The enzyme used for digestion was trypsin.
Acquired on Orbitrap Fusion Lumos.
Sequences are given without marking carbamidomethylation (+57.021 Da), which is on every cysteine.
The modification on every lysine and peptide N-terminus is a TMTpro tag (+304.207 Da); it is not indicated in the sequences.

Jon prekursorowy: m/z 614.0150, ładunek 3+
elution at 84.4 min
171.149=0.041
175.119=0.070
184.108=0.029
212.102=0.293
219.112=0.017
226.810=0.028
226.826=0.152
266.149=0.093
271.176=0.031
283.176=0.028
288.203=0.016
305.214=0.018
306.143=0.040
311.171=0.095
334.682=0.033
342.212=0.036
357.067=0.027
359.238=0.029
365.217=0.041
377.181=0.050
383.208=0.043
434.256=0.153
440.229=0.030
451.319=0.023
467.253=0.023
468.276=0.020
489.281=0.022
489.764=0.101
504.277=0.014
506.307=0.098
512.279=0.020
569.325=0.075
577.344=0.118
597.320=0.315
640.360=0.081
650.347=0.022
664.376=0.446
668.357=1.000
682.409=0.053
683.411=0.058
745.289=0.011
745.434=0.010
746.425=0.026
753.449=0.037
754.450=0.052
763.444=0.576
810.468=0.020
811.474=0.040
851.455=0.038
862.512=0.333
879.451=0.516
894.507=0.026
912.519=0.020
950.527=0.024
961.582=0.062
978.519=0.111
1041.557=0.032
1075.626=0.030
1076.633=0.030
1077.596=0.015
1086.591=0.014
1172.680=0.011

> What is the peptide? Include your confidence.
1) EYAPNVVVSAFAIR, confident, 99%

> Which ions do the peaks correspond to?
y1 = 175.12, int PN-CO = 184.11, int PN = 212.10, int AF = 219.11, y2-NH3 = 271.18, y2 = 288.20, tag ion = 305.21, int SAF = 306.14, int PNV = 311.17, y3-NH3 = 342.21, y3 = 359.24, int SAFA = 377.18, b1 = 434.26, y4-NH3 = 489.28, y4 = 506.31, a2 = 569.33, y5 = 577.34, b2 = 597.32, a3 = 640.36, b3-H2O = 650.35, y6 = 664.38, b3 = 668.36, y7-H2O = 745.43, y7-NH3 = 746.43, y7 = 763.44, a5 = 851.46, y8 = 862.51, b5 = 879.45, a6 = 950.53, y9 = 961.58, b6 = 978.52, y10 = 1075.63, y10 isotope = 1076.63, b7 = 1077.60, y11 = 1172.68

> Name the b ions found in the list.
b1, b2, b3, b5, b6 and b7.

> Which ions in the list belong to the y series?
y1, y2, y3, y4, y5, y6, y7, y8, y9, y10 and y11.

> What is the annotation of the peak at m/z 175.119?
It is y1 at m/z 175.119: the last residue (R), charge 1+.